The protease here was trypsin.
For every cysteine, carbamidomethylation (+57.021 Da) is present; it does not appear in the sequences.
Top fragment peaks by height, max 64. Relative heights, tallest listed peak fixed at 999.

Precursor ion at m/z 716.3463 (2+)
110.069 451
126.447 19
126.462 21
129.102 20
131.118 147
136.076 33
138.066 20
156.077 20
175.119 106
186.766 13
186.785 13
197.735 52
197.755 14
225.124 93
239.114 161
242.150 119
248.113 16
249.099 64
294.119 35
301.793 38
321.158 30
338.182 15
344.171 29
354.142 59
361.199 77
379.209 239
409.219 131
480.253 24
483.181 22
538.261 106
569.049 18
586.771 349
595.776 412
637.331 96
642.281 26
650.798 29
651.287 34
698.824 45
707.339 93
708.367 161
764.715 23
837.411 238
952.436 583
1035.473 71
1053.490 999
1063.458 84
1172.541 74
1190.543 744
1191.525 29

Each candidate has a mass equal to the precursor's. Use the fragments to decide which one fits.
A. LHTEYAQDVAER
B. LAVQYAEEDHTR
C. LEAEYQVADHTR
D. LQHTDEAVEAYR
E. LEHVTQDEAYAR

Which one? D, LQHTDEAVEAYR.

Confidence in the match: 99%
Peak labels: y1 = 175.119, y2 = 338.182, y3 = 409.219, y4 = 538.261, y5 = 637.331, y6 = 708.367, y7 = 837.411, y8 = 952.436, y9 = 1053.490, y10 = 1190.543, y10++ = 595.776, b2 = 242.150, b3 = 379.209, b4 = 480.253, y2-NH3 = 321.158, y9-H2O = 1035.473, y10-H2O = 1172.541, y10-H2O++ = 586.771, y11-H2O++ = 650.798, y11-NH3++ = 651.287, b2-NH3 = 225.124, b3-H2O = 361.199, parent-H2O++ = 707.339, int. HT = 239.114, int. HTD = 354.142, int. HTDE = 483.181, Imm-H = 110.069, Imm-Y = 136.076